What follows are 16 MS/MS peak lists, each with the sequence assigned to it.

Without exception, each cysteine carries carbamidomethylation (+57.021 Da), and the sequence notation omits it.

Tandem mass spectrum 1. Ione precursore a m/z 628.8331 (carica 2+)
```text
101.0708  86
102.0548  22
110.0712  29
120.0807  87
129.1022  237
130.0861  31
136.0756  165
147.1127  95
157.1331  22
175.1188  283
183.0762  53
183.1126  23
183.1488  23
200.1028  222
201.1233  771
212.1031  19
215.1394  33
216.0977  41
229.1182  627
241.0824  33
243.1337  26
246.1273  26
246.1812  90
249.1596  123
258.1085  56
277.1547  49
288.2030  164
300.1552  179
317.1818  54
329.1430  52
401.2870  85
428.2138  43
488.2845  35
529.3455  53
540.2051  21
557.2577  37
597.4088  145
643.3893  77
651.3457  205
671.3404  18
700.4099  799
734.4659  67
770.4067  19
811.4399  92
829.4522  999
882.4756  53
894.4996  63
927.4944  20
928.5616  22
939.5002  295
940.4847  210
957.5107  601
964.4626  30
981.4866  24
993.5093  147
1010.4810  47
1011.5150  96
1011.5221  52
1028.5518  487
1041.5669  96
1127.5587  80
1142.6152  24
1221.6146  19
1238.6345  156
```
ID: NTFCHPILVR (prob. 0.90)
Measured neutral mass: 1255.652 Da
Residues whose order the peaks leave open: P6-V9
Annotation:
175.1188 → y1
597.4088 → y5
734.4659 → y6
894.4996 → y7
1041.5669 → y8
1142.6152 → y9
216.0977 → b2
110.0712 → imm(H)
120.0807 → imm(F)

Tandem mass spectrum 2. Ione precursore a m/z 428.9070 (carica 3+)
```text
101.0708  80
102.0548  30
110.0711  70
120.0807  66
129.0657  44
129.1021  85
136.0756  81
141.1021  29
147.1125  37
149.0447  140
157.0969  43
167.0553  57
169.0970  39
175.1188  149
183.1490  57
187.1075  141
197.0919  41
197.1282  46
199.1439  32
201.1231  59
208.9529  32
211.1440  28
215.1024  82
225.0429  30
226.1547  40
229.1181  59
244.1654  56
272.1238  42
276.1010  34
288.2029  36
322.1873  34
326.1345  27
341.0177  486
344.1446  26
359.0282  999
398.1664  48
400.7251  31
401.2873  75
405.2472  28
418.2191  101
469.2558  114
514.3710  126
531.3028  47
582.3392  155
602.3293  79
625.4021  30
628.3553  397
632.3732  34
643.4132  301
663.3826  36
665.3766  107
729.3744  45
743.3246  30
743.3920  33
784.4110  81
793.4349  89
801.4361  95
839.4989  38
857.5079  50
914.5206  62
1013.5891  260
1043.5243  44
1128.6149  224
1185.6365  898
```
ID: VGDVIPRPFER (prob. 0.99)
Measured neutral mass: 1283.699 Da
Residues whose order the peaks leave open: P6-E10
Annotation:
175.1188 → y1
801.4361 → y6
914.5206 → y7
1013.5891 → y8
1128.6149 → y9
1185.6365 → y10
157.0969 → b2
272.1238 → b3
784.4110 → y6-NH3
129.1021 → a2
102.0548 → imm(E)
120.0807 → imm(F)

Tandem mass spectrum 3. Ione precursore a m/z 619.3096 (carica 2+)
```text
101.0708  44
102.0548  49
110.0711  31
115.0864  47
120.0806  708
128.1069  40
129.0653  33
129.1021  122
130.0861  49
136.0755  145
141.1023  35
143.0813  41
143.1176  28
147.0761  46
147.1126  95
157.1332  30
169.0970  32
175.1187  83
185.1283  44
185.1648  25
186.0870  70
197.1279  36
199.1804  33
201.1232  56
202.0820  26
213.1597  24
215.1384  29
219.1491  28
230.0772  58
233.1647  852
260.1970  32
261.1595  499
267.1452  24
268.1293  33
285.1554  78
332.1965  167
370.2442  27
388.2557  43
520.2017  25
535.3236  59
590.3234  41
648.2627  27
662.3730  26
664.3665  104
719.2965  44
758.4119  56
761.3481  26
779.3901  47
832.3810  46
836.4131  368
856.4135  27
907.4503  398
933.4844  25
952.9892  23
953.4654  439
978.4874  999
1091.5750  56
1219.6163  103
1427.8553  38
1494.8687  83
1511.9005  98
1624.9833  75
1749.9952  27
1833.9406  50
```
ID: QGVPCVFFQR (prob. 0.90)
Measured neutral mass: 1236.605 Da
Residues whose order the peaks leave open: Q1-G2, C5-Q9
Annotation:
175.1187 → y1
856.4135 → y6
953.4654 → y7
186.0870 → b2
285.1554 → b3
267.1452 → b3-H2O
268.1293 → b3-NH3
101.0708 → a1
120.0806 → imm(F)

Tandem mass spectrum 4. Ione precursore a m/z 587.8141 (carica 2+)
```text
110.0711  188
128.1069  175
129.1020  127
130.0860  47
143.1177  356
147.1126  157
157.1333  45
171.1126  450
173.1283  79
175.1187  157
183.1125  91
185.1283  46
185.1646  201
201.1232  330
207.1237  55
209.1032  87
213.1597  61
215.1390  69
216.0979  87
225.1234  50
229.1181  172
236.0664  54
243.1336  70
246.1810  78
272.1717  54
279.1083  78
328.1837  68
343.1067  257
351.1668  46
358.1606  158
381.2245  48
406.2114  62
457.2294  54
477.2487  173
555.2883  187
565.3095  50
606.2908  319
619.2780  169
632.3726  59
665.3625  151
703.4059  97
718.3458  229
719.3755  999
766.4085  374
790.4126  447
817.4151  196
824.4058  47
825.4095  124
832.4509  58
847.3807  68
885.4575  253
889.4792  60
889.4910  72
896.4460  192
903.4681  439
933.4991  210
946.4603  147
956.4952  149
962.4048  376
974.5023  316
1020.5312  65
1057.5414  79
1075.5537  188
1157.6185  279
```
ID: VTAHTTEFIR (prob. 0.99)
Measured neutral mass: 1173.614 Da
Residues whose order the peaks leave open: T6-I9
Annotation:
175.1187 → y1
665.3625 → y5
766.4085 → y6
903.4681 → y7
974.5023 → y8
1075.5537 → y9
201.1232 → b2
885.4575 → y7-H2O
956.4952 → y8-H2O
1057.5414 → y9-H2O
183.1125 → b2-H2O
173.1283 → a2
110.0711 → imm(H)

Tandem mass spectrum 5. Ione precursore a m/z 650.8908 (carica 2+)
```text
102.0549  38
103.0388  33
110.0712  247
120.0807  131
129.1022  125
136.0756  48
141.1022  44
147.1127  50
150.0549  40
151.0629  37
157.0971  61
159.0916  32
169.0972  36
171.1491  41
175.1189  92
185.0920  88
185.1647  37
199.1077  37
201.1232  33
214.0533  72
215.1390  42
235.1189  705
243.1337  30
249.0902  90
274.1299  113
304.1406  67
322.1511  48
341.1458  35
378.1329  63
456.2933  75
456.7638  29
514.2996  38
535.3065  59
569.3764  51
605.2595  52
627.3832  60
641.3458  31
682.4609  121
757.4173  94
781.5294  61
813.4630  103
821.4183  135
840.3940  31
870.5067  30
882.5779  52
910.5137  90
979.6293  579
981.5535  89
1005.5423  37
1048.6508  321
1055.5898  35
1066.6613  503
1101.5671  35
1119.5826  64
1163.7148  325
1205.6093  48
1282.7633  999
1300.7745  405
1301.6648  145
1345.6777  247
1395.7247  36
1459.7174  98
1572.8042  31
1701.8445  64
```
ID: HPSPTVLIPALR (prob. 0.99)
Measured neutral mass: 1299.767 Da
Residues whose order the peaks leave open: P9-L11
Annotation:
175.1189 → y1
456.2933 → y4
569.3764 → y5
682.4609 → y6
781.5294 → y7
882.5779 → y8
979.6293 → y9
1066.6613 → y10
1163.7148 → y11
235.1189 → b2
322.1511 → b3
1048.6508 → y10-H2O
304.1406 → b3-H2O
1300.7745 → prec
141.1022 → internal PA-CO
157.0971 → internal PS-CO
169.0972 → internal PA
185.0920 → internal PS
199.1077 → internal PT
201.1232 → internal TV
110.0712 → imm(H)

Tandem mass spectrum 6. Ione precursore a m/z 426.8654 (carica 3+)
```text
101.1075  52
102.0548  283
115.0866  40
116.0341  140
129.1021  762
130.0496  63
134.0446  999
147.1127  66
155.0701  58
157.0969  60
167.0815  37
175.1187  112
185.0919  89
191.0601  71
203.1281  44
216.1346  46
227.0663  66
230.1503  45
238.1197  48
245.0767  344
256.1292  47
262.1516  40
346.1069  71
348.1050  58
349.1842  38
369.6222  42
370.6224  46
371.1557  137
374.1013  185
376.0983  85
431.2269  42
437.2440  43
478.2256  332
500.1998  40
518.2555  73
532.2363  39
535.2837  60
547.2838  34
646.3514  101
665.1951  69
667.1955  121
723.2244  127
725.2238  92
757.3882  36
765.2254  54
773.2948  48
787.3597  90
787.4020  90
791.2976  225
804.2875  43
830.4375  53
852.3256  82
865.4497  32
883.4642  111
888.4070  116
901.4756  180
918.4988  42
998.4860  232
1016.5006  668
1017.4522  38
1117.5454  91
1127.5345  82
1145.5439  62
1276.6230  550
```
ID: KSGASSKPSADED (prob. 0.99)
Protein: Histone H2A (LOC104241616, A0A1U7Y6I9)
Measured neutral mass: 1277.574 Da
Residues whose order the peaks leave open: K1-S2, G3-S5, P8-S9
Annotation:
134.0446 → y1
532.2363 → y11++
216.1346 → b2
431.2269 → b5
518.2555 → b6
646.3514 → b7
830.4375 → b9
901.4756 → b10
1016.5006 → b11
1145.5439 → b12
116.0341 → y1-H2O
245.0767 → y2-H2O
256.1292 → b3-NH3
883.4642 → b10-H2O
998.4860 → b11-H2O
1127.5345 → b12-H2O
101.1075 → a1
1117.5454 → a12
371.1557 → internal PSAD
500.1998 → internal PSADE
102.0548 → imm(E)

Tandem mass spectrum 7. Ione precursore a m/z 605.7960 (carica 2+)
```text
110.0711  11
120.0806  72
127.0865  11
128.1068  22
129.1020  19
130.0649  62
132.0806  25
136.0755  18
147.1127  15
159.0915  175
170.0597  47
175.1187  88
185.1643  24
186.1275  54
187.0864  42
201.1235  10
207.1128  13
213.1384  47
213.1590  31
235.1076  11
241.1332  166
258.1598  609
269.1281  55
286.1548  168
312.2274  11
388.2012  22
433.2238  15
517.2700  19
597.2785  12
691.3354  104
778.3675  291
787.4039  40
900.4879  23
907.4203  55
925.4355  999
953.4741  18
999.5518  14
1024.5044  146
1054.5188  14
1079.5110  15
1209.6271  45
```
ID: WVFSSSNLDR (prob. 0.99)
Measured neutral mass: 1209.577 Da
Residues whose order the peaks leave open: N7-D9
Annotation:
175.1187 → y1
517.2700 → y4
691.3354 → y6
778.3675 → y7
925.4355 → y8
1024.5044 → y9
286.1548 → b2
433.2238 → b3
907.4203 → y8-H2O
258.1598 → a2
597.2785 → prec-NH3++
207.1128 → internal FS-CO
235.1076 → internal FS
120.0806 → imm(F)
159.0915 → imm(W)

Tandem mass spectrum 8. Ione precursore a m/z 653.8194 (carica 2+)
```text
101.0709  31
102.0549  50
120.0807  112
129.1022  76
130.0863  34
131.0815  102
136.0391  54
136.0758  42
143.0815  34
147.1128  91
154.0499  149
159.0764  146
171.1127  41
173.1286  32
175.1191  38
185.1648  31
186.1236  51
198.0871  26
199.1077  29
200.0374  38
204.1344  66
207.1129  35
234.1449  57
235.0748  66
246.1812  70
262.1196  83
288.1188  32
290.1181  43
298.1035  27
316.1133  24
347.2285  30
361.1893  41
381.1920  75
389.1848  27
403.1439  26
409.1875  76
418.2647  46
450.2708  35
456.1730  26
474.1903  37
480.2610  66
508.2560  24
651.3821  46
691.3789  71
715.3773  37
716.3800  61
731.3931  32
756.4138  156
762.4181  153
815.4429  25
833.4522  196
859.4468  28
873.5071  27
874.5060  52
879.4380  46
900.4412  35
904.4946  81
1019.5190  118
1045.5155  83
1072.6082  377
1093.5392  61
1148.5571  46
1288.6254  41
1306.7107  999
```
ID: SAEDAAACIALSK (prob. 0.99)
Measured neutral mass: 1305.624 Da
Residues whose order the peaks leave open: S1-A2, C8-I9
Annotation:
147.1128 → y1
234.1449 → y2
347.2285 → y3
418.2647 → y4
691.3789 → y6
762.4181 → y7
833.4522 → y8
904.4946 → y9
1019.5190 → y10
1148.5571 → y11
159.0764 → b2
288.1188 → b3
403.1439 → b4
129.1022 → y1-H2O
130.0863 → y1-NH3
815.4429 → y8-H2O
456.1730 → b5-H2O
131.0815 → a2
298.1035 → internal AED-H2O
316.1133 → internal AED
102.0549 → imm(E)

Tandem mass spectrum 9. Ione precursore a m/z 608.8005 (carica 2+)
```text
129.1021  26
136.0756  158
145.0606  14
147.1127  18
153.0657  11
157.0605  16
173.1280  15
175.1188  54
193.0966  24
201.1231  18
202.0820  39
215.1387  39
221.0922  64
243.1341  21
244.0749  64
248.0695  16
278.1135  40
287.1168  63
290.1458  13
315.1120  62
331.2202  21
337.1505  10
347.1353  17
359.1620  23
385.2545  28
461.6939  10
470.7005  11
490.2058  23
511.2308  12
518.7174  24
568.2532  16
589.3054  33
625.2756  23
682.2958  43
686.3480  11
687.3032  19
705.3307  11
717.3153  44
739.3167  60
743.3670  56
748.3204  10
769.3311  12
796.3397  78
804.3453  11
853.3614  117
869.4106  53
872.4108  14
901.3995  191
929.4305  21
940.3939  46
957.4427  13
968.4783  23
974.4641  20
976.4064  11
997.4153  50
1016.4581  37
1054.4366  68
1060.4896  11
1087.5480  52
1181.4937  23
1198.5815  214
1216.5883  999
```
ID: ELGNVDEERR (prob. 0.90)
Measured neutral mass: 1215.586 Da
Residues whose order the peaks leave open: G3-D6
Annotation:
175.1188 → y1
331.2202 → y2
589.3054 → y4
974.4641 → y8
1087.5480 → y9
243.1341 → b2
687.3032 → y5-NH3
957.4427 → y8-NH3
215.1387 → a2
1216.5883 → prec

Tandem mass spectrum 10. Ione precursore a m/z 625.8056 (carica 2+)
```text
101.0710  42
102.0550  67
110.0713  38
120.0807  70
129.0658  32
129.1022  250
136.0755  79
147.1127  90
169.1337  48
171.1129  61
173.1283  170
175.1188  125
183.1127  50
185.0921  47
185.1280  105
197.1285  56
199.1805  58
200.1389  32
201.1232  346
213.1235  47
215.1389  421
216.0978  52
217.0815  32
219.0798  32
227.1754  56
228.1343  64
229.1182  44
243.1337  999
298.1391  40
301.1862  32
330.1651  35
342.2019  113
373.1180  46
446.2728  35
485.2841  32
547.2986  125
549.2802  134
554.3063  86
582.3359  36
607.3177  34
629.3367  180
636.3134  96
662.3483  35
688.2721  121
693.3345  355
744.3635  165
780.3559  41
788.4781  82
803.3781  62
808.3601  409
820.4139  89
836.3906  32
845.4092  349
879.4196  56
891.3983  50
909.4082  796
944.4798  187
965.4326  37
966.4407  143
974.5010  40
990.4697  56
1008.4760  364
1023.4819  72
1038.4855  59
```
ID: LEVTDGSGGM(ox)LR (prob. 0.99)
Protein: Uncharacterized protein LOC104241896 (LOC104241896, A0A1U7Y7D0)
Measured neutral mass: 1249.597 Da
Residues whose order the peaks leave open: L1-E2, G8-L11
Annotation:
175.1188 → y1
549.2802 → y5
636.3134 → y6
693.3345 → y7
808.3601 → y8
909.4082 → y9
1008.4760 → y10
243.1337 → b2
342.2019 → b3
485.2841 → y5-CH4SO
629.3367 → y7-CH4SO
744.3635 → y8-CH4SO
845.4092 → y9-CH4SO
891.3983 → y9-H2O
944.4798 → y10-CH4SO
990.4697 → y10-H2O
215.1389 → a2
173.1283 → internal VT-CO
183.1127 → internal VT-H2O
201.1232 → internal VT
217.0815 → internal TD
229.1182 → internal EV
330.1651 → internal EVT
102.0550 → imm(E)

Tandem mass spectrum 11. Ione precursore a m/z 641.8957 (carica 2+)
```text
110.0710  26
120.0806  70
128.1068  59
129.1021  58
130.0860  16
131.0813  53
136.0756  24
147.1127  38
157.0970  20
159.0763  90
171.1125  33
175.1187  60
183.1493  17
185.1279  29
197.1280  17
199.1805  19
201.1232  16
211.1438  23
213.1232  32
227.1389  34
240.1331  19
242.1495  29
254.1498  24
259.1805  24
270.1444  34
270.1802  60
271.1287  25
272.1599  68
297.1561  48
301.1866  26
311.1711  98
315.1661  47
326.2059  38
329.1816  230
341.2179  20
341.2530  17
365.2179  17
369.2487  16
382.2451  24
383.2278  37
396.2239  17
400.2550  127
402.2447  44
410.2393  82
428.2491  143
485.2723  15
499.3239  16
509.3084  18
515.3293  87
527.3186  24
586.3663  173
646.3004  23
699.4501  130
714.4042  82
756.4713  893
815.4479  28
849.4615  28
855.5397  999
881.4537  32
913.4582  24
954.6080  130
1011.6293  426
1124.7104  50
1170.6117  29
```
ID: TVQAIALVLAQR (prob. 0.90)
Measured neutral mass: 1281.777 Da
Residues whose order the peaks leave open: T1-V2, A4-A6, V8-Q11
Annotation:
175.1187 → y1
586.3663 → y5
699.4501 → y6
954.6080 → y9
201.1232 → b2
329.1816 → b3
311.1711 → b3-H2O
301.1866 → a3

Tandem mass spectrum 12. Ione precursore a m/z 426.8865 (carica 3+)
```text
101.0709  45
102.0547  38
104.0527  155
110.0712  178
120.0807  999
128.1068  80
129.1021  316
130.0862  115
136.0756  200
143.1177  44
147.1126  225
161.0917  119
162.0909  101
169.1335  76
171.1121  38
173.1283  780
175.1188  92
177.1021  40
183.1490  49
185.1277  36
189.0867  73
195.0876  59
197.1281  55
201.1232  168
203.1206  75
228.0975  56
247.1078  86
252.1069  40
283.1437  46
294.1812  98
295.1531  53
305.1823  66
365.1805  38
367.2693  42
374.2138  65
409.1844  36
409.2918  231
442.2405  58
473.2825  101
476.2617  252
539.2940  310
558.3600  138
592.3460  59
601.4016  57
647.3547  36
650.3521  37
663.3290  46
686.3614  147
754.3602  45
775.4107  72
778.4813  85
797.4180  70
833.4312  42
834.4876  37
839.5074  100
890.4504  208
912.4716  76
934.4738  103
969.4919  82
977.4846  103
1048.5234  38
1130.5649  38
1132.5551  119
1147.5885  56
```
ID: SITSGFFPHSAK (prob. 0.99)
Measured neutral mass: 1277.638 Da
Residues whose order the peaks leave open: S1-I2, S10-A11
Annotation:
147.1126 → y1
305.1823 → y3
442.2405 → y4
539.2940 → y5
686.3614 → y6
833.4312 → y7
890.4504 → y8
977.4846 → y9
201.1232 → b2
129.1021 → y1-H2O
130.0862 → y1-NH3
173.1283 → a2
161.0917 → internal TS-CO
189.0867 → internal TS
110.0712 → imm(H)
120.0807 → imm(F)

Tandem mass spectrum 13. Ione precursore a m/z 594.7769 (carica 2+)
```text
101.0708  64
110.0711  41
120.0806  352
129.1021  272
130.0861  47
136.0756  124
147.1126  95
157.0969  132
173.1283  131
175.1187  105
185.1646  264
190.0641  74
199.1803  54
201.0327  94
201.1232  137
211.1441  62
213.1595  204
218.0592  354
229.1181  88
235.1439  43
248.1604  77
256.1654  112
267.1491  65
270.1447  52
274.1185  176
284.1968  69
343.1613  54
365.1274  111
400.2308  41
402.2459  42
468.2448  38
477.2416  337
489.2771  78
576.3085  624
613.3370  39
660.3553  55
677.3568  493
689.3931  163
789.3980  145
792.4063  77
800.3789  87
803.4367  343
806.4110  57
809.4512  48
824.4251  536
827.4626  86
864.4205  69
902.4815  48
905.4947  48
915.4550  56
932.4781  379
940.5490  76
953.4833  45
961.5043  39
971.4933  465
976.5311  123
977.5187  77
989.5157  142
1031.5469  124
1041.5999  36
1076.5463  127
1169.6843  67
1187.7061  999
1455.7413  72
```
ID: GCFFTSSGGLR (prob. 0.99)
Measured neutral mass: 1187.539 Da
Residues whose order the peaks leave open: G1-C2, G8-L10
Annotation:
175.1187 → y1
402.2459 → y4
489.2771 → y5
576.3085 → y6
677.3568 → y7
824.4251 → y8
971.4933 → y9
218.0592 → b2
365.1274 → b3
806.4110 → y8-H2O
953.4833 → y9-H2O
477.2416 → y9-H2O++
190.0641 → a2
120.0806 → imm(F)

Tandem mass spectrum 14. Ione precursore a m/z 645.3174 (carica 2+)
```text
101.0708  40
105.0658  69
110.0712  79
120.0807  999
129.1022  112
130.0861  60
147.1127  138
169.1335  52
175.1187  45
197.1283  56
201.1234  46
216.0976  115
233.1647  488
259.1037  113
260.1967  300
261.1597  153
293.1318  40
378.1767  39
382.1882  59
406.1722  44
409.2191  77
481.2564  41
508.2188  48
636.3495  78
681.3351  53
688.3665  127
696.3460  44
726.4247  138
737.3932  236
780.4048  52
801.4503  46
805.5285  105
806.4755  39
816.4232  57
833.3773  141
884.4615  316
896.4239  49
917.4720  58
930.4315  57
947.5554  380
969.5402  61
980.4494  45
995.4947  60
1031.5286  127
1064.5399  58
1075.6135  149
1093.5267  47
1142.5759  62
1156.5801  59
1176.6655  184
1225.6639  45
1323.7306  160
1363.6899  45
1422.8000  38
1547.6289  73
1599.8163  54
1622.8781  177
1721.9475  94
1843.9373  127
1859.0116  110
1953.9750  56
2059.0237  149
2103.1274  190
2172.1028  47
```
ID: SGNFFTNLFSR (prob. 0.99)
Protein: Uncharacterized protein LOC104224444 (LOC104224444, A0A1U7W703)
Measured neutral mass: 1288.620 Da
Residues whose order the peaks leave open: S1-N3, N7-L8, F9-S10
Annotation:
175.1187 → y1
409.2191 → y3
636.3495 → y5
737.3932 → y6
884.4615 → y7
1031.5286 → y8
259.1037 → b3
406.1722 → b4
378.1767 → a4
120.0807 → imm(F)

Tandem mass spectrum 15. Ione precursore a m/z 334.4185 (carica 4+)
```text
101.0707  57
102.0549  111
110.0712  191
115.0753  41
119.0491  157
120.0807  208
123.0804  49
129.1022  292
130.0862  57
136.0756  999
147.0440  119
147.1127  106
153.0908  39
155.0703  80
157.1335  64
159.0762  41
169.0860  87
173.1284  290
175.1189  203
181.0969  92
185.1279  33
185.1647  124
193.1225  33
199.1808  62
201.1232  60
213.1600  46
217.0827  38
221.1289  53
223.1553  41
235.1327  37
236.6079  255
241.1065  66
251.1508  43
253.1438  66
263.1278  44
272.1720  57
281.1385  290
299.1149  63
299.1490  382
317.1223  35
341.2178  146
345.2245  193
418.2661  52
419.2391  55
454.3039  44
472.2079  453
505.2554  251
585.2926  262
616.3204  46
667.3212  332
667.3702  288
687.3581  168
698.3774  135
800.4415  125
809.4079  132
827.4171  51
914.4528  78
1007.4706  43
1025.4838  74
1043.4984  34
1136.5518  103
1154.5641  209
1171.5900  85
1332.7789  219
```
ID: YKESELIHCR (prob. 0.99)
Measured neutral mass: 1333.645 Da
Residues whose order the peaks leave open: H8-C9
Annotation:
175.1189 → y1
472.2079 → y3
236.6079 → y3++
585.2926 → y4
698.3774 → y5
827.4171 → y6
914.4528 → y7
1043.4984 → y8
1171.5900 → y9
809.4079 → y6-H2O
1025.4838 → y8-H2O
1154.5641 → y9-NH3
102.0549 → imm(E)
110.0712 → imm(H)
136.0756 → imm(Y)

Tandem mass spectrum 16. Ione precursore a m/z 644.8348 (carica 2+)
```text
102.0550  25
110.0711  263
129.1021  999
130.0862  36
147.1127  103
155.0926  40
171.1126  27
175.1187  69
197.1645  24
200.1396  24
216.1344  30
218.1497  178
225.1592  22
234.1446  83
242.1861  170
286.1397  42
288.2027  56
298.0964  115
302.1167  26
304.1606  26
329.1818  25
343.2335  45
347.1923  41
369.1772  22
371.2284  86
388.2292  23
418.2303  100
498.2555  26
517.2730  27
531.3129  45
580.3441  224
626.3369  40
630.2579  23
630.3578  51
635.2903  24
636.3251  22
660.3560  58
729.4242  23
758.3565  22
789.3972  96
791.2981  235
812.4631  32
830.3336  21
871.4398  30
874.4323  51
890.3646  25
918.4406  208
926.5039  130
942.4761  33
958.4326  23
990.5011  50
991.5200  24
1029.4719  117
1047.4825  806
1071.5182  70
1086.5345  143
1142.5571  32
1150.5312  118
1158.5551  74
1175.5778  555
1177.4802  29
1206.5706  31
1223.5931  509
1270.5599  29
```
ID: LKEEEEIAEAK (prob. 0.99)
Measured neutral mass: 1287.655 Da
Residues whose order the peaks leave open: none
Annotation:
147.1127 → y1
218.1497 → y2
347.1923 → y3
418.2303 → y4
531.3129 → y5
660.3560 → y6
789.3972 → y7
918.4406 → y8
1047.4825 → y9
1175.5778 → y10
242.1861 → b2
371.2284 → b3
758.3565 → b6
871.4398 → b7
942.4761 → b8
1071.5182 → b9
1142.5571 → b10
129.1021 → y1-H2O
130.0862 → y1-NH3
200.1396 → y2-H2O
329.1818 → y3-H2O
1029.4719 → y9-H2O
1158.5551 → y10-NH3
225.1592 → b2-NH3
343.2335 → a3
636.3251 → prec-NH3++
102.0550 → imm(E)

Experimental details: In terms of species, the sample is from Nicotiana benthamiana. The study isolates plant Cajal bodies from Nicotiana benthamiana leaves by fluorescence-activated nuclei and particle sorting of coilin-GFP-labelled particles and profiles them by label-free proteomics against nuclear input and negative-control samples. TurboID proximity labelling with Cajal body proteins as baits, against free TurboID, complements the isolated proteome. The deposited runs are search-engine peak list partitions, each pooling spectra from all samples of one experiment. The peptides result from digestion with trypsin. Fragments with a clear isotope pattern were recalculated as singly charged ions.